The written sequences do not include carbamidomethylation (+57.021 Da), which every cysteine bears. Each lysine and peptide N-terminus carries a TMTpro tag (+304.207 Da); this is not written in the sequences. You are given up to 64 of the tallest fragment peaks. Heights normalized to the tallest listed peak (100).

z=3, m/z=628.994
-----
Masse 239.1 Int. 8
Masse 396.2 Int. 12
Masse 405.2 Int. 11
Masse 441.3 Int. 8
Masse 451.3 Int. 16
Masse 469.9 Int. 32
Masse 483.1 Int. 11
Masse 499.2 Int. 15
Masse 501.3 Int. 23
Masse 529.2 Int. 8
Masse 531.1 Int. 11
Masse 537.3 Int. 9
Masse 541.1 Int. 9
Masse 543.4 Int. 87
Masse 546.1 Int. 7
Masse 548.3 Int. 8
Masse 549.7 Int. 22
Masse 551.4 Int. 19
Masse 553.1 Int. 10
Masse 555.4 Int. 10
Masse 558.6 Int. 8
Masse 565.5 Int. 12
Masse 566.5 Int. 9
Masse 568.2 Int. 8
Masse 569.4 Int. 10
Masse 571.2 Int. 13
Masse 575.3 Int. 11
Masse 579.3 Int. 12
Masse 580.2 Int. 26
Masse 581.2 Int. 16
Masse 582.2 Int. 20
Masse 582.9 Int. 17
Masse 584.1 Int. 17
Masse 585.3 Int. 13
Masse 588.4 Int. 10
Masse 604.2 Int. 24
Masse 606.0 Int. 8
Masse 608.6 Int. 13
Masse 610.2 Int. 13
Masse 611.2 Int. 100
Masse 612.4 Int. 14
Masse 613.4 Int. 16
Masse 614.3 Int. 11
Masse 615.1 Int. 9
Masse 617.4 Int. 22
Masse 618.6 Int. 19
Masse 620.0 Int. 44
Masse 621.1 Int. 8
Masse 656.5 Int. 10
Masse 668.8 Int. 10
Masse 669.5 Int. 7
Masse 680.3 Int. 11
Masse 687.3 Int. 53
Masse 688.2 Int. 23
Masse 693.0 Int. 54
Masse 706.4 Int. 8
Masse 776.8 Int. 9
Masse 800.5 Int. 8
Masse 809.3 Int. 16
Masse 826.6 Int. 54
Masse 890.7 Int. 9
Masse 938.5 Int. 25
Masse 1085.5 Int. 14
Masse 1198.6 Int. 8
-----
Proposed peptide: EFVEEFIWPAVQS 0.90
Modifications: only the fixed ones
Formula: C84[13C]7H130N16[15N]2O25
Theoretical neutral mass: 1883.9630 Da
Taxon: Mus musculus
Peptide ends: one end was not made by the enzyme
Residues whose order the peaks leave open: E1-V3, P9-A10
Ion assignments: [(501.3, "y5"), (687.3, "y6"), (800.5, "y7"), (680.3, "b3"), (809.3, "b4"), (938.5, "b5"), (469.9, "b5^2+"), (1085.5, "b6"), (543.4, "b6^2+"), (1198.6, "b7"), (693.0, "b8^2+"), (776.8, "b10^2+"), (826.6, "b11^2+"), (890.7, "b12^2+"), (688.2, "y6 isotope")]

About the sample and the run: The sample material stems from Mus musculus. The enzyme used for digestion was trypsin. Fragmentation mode: CID. The fragment scans are low resolution (about ±0.5 m/z).